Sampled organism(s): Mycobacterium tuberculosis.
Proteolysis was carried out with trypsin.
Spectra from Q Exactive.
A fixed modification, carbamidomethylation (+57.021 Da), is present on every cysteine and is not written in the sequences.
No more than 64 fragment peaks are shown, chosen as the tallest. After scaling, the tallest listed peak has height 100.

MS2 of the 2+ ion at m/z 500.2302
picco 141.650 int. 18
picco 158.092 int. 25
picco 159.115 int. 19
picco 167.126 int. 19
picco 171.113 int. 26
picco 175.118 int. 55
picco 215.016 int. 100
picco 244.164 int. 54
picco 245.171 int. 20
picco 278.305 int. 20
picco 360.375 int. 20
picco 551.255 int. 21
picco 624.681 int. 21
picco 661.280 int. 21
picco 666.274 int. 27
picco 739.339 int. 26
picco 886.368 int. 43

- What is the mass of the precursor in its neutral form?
  A neutral mass of 998.446 Da follows from (m/z − 1.00728) × 2.

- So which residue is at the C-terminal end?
  Arginine, written R.

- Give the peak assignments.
  175.118,y1
551.255,y4
666.274,y5
886.368,y7
171.113,b2
158.092,y1-NH3

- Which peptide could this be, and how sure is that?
  LGYDNFDR
Certainty: almost certain, 99%
Could also be: none in contention

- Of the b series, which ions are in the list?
  b2.

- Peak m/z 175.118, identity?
  m/z 175.118 corresponds to y1, i.e. the last residue (R), charge 1+.

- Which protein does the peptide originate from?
  Glutamate--tRNA ligase (gltX, P9WFV9), residues 130 to 137.

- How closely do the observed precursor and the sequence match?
  Calculated m/z: 500.2302; error: +0.1 ppm.